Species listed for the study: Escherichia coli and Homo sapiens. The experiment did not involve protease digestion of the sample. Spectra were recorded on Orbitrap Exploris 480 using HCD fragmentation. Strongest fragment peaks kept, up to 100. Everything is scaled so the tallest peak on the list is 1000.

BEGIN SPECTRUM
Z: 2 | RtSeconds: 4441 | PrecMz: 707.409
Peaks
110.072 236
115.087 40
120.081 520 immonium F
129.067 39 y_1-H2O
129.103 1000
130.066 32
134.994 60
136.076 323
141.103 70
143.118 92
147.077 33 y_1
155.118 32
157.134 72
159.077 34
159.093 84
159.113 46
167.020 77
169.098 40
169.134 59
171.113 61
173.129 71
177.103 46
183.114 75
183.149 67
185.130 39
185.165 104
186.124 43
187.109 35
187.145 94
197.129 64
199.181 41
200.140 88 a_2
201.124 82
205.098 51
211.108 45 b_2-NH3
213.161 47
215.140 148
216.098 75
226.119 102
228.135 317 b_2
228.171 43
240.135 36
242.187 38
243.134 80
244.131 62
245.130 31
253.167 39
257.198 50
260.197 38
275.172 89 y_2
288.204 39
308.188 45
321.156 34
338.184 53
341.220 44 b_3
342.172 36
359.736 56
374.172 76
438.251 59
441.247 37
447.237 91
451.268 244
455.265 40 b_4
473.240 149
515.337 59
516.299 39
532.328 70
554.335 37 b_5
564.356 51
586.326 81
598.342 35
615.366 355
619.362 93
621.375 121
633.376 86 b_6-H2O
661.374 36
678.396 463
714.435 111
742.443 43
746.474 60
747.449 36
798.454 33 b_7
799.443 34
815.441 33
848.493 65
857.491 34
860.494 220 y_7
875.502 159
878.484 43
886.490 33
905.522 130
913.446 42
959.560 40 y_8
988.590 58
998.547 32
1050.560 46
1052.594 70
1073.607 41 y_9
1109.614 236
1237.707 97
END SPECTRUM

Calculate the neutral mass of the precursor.
The calculation (m/z − 1.00728) × 2 returns 1412.803 Da.

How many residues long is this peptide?
It contains 12 residues.

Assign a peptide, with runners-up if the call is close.
INLNVPFEVIKQ
Confidence: 99%

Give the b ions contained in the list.
b2, b3, b4, b5 and b7.

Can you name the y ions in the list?
y1, y2, y7, y8 and y9.